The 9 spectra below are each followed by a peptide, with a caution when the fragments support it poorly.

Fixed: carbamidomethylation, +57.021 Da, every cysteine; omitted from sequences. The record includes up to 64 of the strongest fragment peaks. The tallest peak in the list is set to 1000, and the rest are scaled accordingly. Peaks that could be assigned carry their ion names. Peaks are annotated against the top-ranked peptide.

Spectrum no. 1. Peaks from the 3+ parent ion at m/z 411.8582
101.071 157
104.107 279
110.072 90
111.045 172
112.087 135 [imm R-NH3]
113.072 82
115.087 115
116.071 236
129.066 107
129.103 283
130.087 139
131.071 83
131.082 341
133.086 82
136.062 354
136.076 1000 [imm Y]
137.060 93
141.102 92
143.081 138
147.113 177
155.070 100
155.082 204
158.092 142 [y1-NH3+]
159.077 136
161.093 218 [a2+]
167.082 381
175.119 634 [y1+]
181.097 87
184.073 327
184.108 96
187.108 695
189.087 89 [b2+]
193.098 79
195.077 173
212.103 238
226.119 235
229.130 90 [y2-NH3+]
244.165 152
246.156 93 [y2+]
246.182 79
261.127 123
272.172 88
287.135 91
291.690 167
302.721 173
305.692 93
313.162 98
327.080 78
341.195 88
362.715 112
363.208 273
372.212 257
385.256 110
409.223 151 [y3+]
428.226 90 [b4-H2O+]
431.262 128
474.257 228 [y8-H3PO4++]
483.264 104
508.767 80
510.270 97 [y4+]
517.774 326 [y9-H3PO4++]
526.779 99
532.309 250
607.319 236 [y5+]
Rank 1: TSTRT(ph)PTYAR
ID confidence: 0.60
Also possible: TST(ph)RTPTYAR 0.30; TS(ph)TRTPTYAR 0.05
The doubt is over which residue is modified.

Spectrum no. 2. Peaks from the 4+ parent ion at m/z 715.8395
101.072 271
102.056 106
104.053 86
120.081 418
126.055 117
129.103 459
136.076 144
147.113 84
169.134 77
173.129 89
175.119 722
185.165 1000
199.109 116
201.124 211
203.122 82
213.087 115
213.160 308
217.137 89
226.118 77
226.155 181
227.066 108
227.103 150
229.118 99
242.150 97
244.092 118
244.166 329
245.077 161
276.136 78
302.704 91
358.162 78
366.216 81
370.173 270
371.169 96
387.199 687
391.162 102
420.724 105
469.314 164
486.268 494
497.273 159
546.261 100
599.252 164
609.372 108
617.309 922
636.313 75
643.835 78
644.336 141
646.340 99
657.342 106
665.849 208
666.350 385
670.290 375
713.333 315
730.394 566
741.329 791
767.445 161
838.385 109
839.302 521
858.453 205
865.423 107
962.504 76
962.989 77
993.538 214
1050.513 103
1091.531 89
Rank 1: no confident match

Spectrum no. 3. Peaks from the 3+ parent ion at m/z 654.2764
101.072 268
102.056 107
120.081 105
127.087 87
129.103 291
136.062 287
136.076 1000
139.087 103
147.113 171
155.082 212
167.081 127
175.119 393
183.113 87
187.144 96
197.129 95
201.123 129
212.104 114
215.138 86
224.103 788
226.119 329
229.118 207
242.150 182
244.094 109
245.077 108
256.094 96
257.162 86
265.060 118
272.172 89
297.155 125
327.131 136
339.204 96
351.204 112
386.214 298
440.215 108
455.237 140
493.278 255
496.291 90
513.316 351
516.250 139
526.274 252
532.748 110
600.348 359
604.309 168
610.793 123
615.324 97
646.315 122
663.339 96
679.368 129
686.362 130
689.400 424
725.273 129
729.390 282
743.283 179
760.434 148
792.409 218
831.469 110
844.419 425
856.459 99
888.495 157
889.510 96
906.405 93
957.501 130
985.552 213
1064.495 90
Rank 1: unidentified

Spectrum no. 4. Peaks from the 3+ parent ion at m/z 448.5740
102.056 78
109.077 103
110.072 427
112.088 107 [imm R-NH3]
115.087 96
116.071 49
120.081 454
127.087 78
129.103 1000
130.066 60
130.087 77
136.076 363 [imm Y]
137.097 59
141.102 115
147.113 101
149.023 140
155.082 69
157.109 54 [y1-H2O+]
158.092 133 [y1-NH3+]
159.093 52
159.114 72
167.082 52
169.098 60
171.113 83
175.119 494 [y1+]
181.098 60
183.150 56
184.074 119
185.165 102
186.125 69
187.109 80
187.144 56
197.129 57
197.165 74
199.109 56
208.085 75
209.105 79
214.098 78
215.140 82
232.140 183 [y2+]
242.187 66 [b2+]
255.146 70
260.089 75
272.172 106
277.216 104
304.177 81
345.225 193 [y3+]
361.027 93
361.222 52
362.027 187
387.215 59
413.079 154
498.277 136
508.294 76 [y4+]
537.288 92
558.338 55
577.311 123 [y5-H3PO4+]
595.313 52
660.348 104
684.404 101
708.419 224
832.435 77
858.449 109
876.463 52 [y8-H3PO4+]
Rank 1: KLKPTTS(ph)YIGR
ID confidence: 0.65
Also possible: KLKPT(ph)TSYIGR 0.15; KLKPTT(ph)SYIGR 0.15
The doubt is over which residue is modified.

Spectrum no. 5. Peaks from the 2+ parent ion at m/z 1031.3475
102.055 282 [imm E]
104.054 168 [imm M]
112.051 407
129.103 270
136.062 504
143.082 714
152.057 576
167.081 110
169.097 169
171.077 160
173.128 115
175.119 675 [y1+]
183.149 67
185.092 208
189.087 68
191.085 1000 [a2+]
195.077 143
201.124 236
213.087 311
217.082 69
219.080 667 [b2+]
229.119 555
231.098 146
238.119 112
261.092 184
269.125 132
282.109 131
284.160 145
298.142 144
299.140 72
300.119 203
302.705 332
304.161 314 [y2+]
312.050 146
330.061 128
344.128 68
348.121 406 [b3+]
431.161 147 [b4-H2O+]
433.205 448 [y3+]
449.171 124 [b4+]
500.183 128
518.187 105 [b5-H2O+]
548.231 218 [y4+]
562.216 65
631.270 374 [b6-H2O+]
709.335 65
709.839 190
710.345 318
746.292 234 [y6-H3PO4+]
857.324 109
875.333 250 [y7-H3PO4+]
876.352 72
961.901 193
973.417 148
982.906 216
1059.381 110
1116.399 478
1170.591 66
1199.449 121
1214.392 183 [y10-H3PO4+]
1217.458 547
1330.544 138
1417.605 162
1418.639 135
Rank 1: SMETSLTGS(ph)DEDT(ph)DEER
ID confidence: 0.65
Also possible: SMETSLT(ph)GSDEDT(ph)DEER 0.20; SMETS(ph)LTGSDEDT(ph)DEER 0.10
The doubt is over which residue is modified.

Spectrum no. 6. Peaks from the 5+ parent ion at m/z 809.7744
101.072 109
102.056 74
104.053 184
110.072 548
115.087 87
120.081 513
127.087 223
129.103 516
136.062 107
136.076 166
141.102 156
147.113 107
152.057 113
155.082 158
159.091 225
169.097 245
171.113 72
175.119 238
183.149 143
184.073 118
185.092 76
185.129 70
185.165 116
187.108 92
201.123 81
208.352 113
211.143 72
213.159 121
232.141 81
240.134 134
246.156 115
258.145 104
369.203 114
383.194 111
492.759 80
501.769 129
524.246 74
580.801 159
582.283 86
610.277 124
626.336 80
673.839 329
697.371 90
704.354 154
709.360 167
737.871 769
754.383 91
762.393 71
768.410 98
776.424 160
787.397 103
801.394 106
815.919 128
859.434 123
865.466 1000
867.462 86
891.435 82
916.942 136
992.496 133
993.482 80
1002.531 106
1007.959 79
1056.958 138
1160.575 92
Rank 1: unidentified

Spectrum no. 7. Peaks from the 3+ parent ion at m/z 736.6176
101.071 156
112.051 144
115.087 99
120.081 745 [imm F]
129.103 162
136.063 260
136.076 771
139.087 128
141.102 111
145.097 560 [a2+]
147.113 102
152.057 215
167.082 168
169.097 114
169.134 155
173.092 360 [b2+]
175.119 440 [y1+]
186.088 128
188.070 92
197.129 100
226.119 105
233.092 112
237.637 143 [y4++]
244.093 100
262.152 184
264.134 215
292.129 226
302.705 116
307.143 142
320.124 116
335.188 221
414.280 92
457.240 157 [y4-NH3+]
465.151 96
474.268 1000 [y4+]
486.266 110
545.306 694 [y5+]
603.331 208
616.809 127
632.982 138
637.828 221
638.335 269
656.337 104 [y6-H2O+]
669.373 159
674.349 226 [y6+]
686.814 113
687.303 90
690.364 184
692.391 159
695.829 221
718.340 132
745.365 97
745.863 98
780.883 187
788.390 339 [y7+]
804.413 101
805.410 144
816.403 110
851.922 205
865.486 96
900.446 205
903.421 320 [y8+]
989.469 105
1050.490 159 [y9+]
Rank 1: TANS(ph)S(ph)RS(ph)TLFDNEAPTTR
ID confidence: 0.40
Also possible: TANS(ph)S(ph)RST(ph)LFDNEAPTTR 0.30; TANSS(ph)RS(ph)T(ph)LFDNEAPTTR 0.10; TANS(ph)SRS(ph)T(ph)LFDNEAPTTR 0.10
The doubt is over which residue is modified.

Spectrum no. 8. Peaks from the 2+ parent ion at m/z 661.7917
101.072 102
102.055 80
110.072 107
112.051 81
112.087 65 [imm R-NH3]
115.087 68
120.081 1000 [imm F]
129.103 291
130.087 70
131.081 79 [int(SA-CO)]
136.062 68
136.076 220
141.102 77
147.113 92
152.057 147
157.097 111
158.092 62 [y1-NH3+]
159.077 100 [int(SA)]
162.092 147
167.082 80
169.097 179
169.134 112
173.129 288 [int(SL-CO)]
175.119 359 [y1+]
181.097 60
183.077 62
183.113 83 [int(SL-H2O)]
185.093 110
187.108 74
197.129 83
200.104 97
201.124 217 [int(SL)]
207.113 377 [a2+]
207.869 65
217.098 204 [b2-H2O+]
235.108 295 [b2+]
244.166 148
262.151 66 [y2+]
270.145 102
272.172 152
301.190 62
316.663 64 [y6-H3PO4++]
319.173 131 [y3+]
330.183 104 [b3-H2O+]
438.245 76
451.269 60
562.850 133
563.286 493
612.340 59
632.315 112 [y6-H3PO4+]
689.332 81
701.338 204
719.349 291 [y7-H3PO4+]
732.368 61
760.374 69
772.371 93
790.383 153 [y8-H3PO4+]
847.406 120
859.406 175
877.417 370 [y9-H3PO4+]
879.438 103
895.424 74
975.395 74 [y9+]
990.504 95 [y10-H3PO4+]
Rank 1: FSLSASS(ph)PFGSR
ID confidence: 0.95
Backbone bonds with an ion: 5 of 11

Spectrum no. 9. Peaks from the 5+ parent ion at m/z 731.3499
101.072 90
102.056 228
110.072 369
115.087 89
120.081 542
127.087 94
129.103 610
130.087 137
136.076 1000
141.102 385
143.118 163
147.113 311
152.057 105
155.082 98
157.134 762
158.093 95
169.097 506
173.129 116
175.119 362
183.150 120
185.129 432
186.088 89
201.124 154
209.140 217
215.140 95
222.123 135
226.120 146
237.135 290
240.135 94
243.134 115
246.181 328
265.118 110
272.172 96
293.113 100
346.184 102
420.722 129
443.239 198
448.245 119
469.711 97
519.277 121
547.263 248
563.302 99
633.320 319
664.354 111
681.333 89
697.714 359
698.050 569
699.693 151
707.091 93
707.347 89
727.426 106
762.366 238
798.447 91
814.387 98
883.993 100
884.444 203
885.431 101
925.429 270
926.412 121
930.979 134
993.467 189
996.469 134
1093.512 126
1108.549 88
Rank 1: none found

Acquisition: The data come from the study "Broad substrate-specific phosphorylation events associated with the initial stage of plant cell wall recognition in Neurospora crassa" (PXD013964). Species sampled: Neurospora crassa. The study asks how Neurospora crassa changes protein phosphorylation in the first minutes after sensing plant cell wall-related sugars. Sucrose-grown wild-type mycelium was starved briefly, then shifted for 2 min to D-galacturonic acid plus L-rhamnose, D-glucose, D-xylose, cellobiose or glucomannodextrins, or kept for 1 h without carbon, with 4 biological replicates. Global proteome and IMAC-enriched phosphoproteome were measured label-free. Mycelia lysed, reduced, alkylated, trypsin digested, C18 desalted; 200 µg peptides enriched for phosphopeptides by Fe3+-NTA IMAC; label-free LC-MS/MS on Q Exactive (HF) for global and phospho-proteome.